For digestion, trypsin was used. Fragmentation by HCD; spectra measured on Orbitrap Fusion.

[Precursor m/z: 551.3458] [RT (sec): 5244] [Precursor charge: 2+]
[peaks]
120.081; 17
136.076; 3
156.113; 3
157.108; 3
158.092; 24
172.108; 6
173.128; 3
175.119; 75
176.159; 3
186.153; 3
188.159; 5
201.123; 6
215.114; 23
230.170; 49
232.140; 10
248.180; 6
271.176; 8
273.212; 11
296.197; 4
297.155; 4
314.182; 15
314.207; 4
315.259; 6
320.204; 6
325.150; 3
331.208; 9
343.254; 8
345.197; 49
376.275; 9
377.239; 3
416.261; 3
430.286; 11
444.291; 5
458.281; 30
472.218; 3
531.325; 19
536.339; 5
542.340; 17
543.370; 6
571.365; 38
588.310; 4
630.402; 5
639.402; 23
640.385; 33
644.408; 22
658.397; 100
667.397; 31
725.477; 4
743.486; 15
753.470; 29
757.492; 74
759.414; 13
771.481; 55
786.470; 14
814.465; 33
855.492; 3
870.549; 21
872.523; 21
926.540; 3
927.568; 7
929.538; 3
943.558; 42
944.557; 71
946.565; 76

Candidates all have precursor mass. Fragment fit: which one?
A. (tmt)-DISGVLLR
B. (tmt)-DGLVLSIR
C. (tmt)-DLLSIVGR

Final answer: C, (tmt)-DLLSIVGR. Matched b and y ions by option: 6 for A, 4 for B and 14 for C.

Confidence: firm
Peak annotations:
- y1-H2O, 157.108
- y1-NH3, 158.092
- internal-LS-CO, 173.128
- y1, 175.119
- internal-LS, 201.123
- y2-NH3, 215.114
- cleaved tag, 230.170
- y2, 232.140
- internal-LLS-H2O, 296.197
- y3-NH3, 314.182
- internal-LLS, 314.207
- y3, 331.208
- b1, 345.197
- a2, 430.286
- y4, 444.291
- b2, 458.281
- y5, 531.325
- prec-H2O^2, 542.340
- a3, 543.370
- b3, 571.365
- a4, 630.402
- b4-H2O, 640.385
- y6, 644.408
- b4, 658.397
- a5, 743.486
- b5-H2O, 753.470
- y7, 757.492
- b5, 771.481
- b6, 870.549
- b7, 927.568